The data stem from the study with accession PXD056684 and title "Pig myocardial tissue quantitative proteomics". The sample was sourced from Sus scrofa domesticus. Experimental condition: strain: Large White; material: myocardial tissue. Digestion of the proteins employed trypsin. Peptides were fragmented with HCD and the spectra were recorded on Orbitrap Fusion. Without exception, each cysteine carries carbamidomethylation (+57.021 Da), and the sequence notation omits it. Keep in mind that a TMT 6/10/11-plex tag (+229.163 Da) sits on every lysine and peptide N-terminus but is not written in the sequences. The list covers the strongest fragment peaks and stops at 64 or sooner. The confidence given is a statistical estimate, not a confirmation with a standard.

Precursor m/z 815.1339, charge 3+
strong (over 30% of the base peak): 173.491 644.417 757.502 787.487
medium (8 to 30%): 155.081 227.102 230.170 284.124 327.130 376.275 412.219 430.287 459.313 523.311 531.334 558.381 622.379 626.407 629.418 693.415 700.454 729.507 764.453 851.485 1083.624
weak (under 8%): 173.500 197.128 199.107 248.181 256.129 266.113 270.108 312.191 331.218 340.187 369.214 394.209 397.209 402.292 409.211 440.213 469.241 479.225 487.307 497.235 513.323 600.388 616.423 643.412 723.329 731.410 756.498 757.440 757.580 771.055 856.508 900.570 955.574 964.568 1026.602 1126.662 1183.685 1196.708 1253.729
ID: TVTLIPGDGIGPEISAAVM[Oxidation]K - 0.99
Modifications: oxidation on M19 | Share of listed intensity explained: 84% | Backbone bonds with an ion: 16 of 19 | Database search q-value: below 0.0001 | Observed mass: 2442.380 Da | Stretches of unproven order: P6-D8, P12-E13
Fragment assignments:
757.502	b5
644.417	b4
787.487	y6-CH4SO
531.334	b3
851.485	y6
227.102	internal-PE
376.275	y1
284.124	internal-GPE
459.313	y2-CH4SO
558.381	y3-CH4SO
629.418	y4-CH4SO
523.311	y2
327.130	internal-PGDG
230.170	whole tag
1083.624	b9
622.379	y3
700.454	y5-CH4SO
764.453	y5
155.081	internal-PG
693.415	y4
626.407	b4-H2O
729.507	a5
430.287	b2
1196.708	b10
616.423	a4
270.108	internal-PGD
1026.602	b8
199.107	internal-PE-CO
900.570	y7-CH4SO
340.187	internal-PEI
331.218	b1
1183.685	y10-CH4SO
1126.662	y9-CH4SO
964.568	y7
513.323	b3-H2O
1253.729	b11
397.209	internal-IGPE
440.213	internal-PGDGI
266.113	internal-GPE-H2O
497.235	internal-PGDGIG
402.292	a2